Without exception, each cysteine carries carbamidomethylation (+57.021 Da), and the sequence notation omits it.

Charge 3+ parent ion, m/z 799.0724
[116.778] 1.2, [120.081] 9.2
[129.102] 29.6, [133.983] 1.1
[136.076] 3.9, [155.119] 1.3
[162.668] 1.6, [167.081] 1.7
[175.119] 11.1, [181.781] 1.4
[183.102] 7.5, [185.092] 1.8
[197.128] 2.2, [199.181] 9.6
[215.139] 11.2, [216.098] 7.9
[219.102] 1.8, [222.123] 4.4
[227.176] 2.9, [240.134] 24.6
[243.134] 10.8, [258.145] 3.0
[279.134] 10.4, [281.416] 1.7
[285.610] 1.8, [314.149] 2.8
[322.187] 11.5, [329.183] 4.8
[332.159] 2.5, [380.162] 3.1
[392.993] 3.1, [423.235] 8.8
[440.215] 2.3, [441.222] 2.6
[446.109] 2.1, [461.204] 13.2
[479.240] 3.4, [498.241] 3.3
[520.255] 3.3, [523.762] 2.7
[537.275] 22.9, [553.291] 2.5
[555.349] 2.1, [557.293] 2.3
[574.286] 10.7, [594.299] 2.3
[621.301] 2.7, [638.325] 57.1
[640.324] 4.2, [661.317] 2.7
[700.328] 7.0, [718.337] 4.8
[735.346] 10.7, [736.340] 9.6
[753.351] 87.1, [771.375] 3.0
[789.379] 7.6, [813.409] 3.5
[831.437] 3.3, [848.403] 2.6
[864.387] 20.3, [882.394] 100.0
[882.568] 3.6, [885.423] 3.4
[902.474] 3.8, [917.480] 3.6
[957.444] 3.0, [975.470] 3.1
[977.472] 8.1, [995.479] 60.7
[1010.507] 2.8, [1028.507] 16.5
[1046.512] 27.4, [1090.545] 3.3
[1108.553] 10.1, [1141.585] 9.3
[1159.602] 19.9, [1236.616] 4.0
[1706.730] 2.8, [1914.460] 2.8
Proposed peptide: [Acetyl]-AKEKPSFELSGALLEDTNTFR
Conf.: leaning, 65%
Other candidates: [Acetyl]-AKEKPSFESLGALLEDTNTFR [doubtful, 30%]
These differ by one swap of neighbours.
Labelled peaks, assuming the first: 175.119 y1, 322.187 y2, 423.235 y3, 537.275 y4, 638.325 y5, 753.351 y6, 882.394 y7, 995.479 y8, 498.241 y8++, 1108.553 y9, 1236.616 y11, 1141.585 y20++, 1159.602 b10, 520.255 y4-NH3, 621.301 y5-NH3, 735.346 y6-H2O, 864.387 y7-H2O, 977.472 y8-H2O, 1090.545 y9-H2O, 813.409 b7-NH3, 1028.507 b19-H2O++, 167.081 int PS-H2O, 185.092 int PS, 199.181 int LL-CO, 215.139 int EL-CO, 216.098 int TN, 227.176 int LL, 240.134 int KE-H2O, 243.134 int EL, 258.145 int KE, 314.149 int PSF-H2O, 329.183 int LSGA, 332.159 int PSF, 461.204 int PSFE, 574.286 int PSFEL, 661.317 int PSFELS, 120.081 immonium F

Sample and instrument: The analysed material came from Homo sapiens. Fragmentation type: HCD.